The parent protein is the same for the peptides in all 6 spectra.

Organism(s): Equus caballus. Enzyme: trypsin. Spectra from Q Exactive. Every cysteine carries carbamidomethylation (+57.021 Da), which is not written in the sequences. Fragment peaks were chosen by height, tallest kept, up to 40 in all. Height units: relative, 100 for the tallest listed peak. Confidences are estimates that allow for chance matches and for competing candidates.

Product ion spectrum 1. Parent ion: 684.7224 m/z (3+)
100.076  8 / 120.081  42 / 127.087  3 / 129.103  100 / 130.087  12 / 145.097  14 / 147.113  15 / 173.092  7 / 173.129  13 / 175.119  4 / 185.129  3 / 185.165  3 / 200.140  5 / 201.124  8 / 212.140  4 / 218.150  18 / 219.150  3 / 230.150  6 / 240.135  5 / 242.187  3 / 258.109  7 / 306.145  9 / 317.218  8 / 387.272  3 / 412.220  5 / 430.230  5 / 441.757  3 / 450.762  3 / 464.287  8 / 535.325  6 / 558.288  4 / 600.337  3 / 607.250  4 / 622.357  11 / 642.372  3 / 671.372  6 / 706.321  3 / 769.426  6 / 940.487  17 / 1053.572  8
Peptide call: ATKEQLKTVLGNFSAFVAK [firm, 99%]
Interpreted peaks:
ion	m/z
y1-H2O	129.103
Imm-F	120.081
y2	218.150
y9	940.487
y1	147.113
a2	145.097
y1-NH3	130.087
y6	622.357
internal-FSA	306.145
y10	1053.572
y4	464.287
y3	317.218
y2-NH3	201.124
internal-EQ	258.109
b2	173.092
y5	535.325
internal-TK	230.150
y7	769.426
b6	671.372
b4	430.230
y2-H2O	200.140
b4-H2O	412.220
b5	558.288
internal-TK-H2O	212.140
b8-H2O++	441.757
internal-LK	242.187
b8++	450.762
b12++	642.372

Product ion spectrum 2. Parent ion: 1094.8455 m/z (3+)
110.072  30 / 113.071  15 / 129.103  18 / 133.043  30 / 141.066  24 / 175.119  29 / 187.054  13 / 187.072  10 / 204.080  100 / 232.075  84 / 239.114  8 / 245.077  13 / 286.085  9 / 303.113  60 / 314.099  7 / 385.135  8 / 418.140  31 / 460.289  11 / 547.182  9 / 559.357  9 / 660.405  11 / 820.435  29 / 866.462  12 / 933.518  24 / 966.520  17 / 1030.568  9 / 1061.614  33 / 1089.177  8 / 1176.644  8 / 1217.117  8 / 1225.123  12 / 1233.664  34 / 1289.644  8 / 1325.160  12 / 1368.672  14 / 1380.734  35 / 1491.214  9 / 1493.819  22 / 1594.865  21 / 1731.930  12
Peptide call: CAADESAENCDKSLHTLFGDKLCTVATLR [firm, 99%]
Interpreted peaks:
ion	m/z
a2	204.080
b2	232.075
b3	303.113
y12	1380.734
y11	1233.664
y9	1061.614
b4	418.140
a1	133.043
Imm-H	110.072
y1	175.119
y7	820.435
y8	933.518
y13	1493.819
y14	1594.865
y17++	966.520
y24++	1368.672
internal-DE	245.077
y15	1731.930
y21++	1225.123
y15++	866.462
y23++	1325.160
y6	660.405
y4	460.289
internal-AD	187.072
y18++	1030.568
b5	547.182
y5	559.357
internal-HT	239.114
precursor-NH3+++	1089.177
y22++	1289.644
y10	1176.644

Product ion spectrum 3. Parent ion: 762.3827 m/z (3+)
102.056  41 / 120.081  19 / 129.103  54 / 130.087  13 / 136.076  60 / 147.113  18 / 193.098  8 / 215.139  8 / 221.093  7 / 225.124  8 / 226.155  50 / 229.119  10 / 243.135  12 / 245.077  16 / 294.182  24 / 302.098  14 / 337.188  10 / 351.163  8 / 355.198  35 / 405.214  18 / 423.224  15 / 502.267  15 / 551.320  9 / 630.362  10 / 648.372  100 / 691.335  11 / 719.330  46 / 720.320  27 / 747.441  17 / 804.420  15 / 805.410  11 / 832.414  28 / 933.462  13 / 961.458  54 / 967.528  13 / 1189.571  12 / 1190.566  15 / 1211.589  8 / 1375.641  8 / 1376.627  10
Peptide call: RPCFSALELDEGYVPKEFK [firm, 99%]
Interpreted peaks:
ion	m/z
y5	648.372
Imm-Y	136.076
b8	961.458
y1-H2O	129.103
internal-PK	226.155
b6	719.330
Imm-E	102.056
internal-PKE	355.198
b7	832.414
y2	294.182
Imm-F	120.081
y1	147.113
y3-H2O	405.214
y6	747.441
internal-DE	245.077
a7	804.420
internal-PKEF	502.267
b10 iso1	1190.566
y3	423.224
internal-DEG	302.098
y1-NH3	130.087
y8	967.528
a8	933.462
b10	1189.571
internal-LE	243.135
a6	691.335
internal-PKE-H2O	337.188
internal-LD	229.119
y5-H2O	630.362
y4	551.320
internal-GY-CO	193.098
b12	1375.641
y10	1211.589
b6-H2O++	351.163
internal-LE-H2O	225.124
internal-LE-CO	215.139
internal-GY	221.093

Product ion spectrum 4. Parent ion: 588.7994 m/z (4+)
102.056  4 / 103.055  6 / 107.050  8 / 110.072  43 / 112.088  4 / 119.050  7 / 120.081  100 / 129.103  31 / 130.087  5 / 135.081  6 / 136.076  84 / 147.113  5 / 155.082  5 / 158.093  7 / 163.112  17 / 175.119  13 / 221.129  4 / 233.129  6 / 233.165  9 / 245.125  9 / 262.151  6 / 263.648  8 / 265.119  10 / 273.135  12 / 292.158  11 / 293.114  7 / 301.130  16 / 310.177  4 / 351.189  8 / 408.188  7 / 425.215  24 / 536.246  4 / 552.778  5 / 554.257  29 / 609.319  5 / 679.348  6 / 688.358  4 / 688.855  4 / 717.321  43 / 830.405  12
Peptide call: HYKDAKDVFLGTFLYEYSR [firm, 99%]
Interpreted peaks:
ion	m/z
Imm-F	120.081
Imm-Y	136.076
y5	717.321
Imm-H	110.072
y4	554.257
y3	425.215
b2	301.130
y1	175.119
a2	273.135
y6	830.405
internal-YE-CO	265.119
y2-NH3	245.125
internal-YE	293.114
y1-NH3	158.093
y3-NH3	408.188
b12-H2O++	679.348
y2	262.151
b10++	609.319
b9++	552.778
b12++ iso1	688.855
Imm-E	102.056
b12++	688.358
y4-H2O	536.246
Imm-R-NH3	112.088

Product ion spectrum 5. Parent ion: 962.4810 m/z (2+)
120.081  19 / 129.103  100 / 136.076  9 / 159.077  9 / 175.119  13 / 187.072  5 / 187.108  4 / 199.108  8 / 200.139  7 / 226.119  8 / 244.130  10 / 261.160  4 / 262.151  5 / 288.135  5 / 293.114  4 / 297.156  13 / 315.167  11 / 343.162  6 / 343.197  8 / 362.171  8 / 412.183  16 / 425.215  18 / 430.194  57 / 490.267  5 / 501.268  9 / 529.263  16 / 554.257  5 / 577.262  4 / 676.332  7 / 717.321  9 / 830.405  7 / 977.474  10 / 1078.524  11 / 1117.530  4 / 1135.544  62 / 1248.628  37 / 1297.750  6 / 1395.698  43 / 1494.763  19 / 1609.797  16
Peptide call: DAKDVFLGTFLYEYSR [firm, 99%]
Interpreted peaks:
ion	m/z
y9	1135.544
b4	430.194
y11	1395.698
y10	1248.628
Imm-F	120.081
y12	1494.763
y3	425.215
b4-H2O	412.183
y13	1609.797
b5	529.263
b3-H2O	297.156
y1	175.119
b3	315.167
y8	1078.524
y7	977.474
internal-KD	244.130
Imm-Y	136.076
a2	159.077
y5	717.321
a5	501.268
internal-DVF	362.171
internal-KDV	343.197
internal-AK	200.139
y6	830.405
b6	676.332
y4	554.257
y2	262.151
internal-KDVF	490.267
b2	187.072
internal-YE	293.114
y9-H2O	1117.530
internal-FL	261.160

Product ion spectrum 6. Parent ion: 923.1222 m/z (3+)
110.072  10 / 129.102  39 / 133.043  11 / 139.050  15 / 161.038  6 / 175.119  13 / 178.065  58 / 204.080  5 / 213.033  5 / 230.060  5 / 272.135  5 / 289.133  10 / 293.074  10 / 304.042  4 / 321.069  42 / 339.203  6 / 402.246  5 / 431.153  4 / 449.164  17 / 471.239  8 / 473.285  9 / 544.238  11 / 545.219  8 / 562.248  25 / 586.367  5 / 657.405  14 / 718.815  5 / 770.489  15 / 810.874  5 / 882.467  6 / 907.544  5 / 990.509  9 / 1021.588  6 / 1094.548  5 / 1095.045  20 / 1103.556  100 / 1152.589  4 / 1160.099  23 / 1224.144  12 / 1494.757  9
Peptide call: CCKLPESERLPCSENHLALALNR [firm, 99%]
Interpreted peaks:
ion	m/z
y19++	1103.556
b2	321.069
b4	562.248
y20++	1160.099
y19-NH3++	1095.045
b3	449.164
y7	770.489
y6	657.405
y1	175.119
y21++	1224.144
a1	133.043
b4-H2O	544.238
Imm-H	110.072
internal-CK	289.133
a2	293.074
y13	1494.757
y17++	990.509
y4	473.285
b4-NH3	545.219
y15++	882.467
y9	1021.588
y5	586.367
y2-NH3	272.135
y19-H2O++	1094.548
y3	402.246
y8	907.544
b3-H2O	431.153

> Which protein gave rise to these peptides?
Albumin (ALB, P35747).

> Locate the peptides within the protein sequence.
CAADESAENCDKSLHTLFGDKLCTVATLR (77-105), HYKDAKDVFLGTFLYEYSR (341-359), DAKDVFLGTFLYEYSR (344-359), CCKLPESERLPCSENHLALALNR (460-482), RPCFSALELDEGYVPKEFK (508-526), ATKEQLKTVLGNFSAFVAK (562-580).

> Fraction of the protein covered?
18% (109 of 607 residues).